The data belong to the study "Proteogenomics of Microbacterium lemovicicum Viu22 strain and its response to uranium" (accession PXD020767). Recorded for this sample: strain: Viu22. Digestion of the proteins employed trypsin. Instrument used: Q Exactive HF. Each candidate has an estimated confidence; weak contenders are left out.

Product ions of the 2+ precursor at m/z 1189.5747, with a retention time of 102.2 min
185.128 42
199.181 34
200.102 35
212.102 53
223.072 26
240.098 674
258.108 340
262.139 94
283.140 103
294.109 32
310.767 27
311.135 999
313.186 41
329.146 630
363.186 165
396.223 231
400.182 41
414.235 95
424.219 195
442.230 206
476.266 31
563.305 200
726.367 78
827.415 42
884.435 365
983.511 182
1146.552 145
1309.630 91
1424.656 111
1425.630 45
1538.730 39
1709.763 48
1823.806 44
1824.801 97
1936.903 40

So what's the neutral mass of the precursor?
Neutral mass: 2377.135 Da; formula: (m/z − 1.00728) × 2.

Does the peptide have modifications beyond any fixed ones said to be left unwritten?
Modifications to report: none.

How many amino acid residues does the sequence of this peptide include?
The peptide is 21 residues long.

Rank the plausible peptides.
#1 EQAIINGDIDYYVGTYSITDK (high, 95%)

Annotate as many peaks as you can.
185.128 (internal AI); 200.102 (internal QA); 240.098 (b2-18); 258.108 (b2); 262.139 (y2); 311.135 (b3-18); 313.186 (internal QAI); 329.146 (b3); 363.186 (y3); 400.182 (internal INGD); 414.235 (a4); 424.219 (b4-18); 442.230 (b4); 476.266 (y4); 563.305 (y5); 726.367 (b7); 827.415 (y7); 884.435 (y8); 983.511 (y9); 1146.552 (y10); 1309.630 (y11); 1424.656 (y12); 1709.763 (y15); 1823.806 (y16); 1936.903 (y17)

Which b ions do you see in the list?
b2, b3, b4 and b7.

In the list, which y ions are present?
y2, y3, y4, y5, y7, y8, y9, y10, y11, y12, y15, y16 and y17.

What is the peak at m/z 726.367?
Peak at m/z 726.367, assigned b7: the first 7 residues (EQAIING), charge 1+.